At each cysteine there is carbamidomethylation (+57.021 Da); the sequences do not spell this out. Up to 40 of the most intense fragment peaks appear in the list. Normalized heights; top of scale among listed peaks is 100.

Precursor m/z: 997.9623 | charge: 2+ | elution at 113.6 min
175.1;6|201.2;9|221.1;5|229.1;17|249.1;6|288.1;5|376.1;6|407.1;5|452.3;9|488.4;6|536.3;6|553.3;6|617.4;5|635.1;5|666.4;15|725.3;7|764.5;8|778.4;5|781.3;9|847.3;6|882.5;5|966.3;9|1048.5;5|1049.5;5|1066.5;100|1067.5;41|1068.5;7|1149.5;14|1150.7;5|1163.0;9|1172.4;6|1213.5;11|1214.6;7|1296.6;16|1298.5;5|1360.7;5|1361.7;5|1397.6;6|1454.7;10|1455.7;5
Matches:
1. DLFTGTFM[Oxidation]PSTDLTGGYR [99%]
PTMs: oxidation on M8 | Molecular formula: C88H131N21O30S | Calculated monoisotopic mass: 1993.9091 Da | Explained intensity: 66% | Bond coverage: 11 of 17 | From protein: Allene oxide synthase 1, chloroplastic (AOS1, K4BV52) | Protein's organism: Solanum lycopersicum | Observed mass: 1993.910 Da
Peak labels:
175.1,y1
201.2,a2
229.1,b2
376.1,b3
452.3,y4
536.3,y5-NH3
553.3,y5
617.4,b6-H2O
635.1,b6
666.4,y6
764.5,b7-H2O or y7-NH3
781.3,y7
882.5,y8
1048.5,y10-H2O
1049.5,y10-NH3
1066.5,y10
1067.5,y10 isotope
1213.5,y11
1360.7,y12
1361.7,y12 isotope

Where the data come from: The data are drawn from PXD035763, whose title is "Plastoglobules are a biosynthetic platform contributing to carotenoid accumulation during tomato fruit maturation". The sample under study is from Solanum lycopersicum. Recorded for this sample: strain: Micro-Tom; material: fruit plastoglobules. Proteins were subjected to digestion with trypsin. MS instrument: Orbitrap Exploris 480. Fragments were measured at unit resolution, so match them within 0.5 m/z.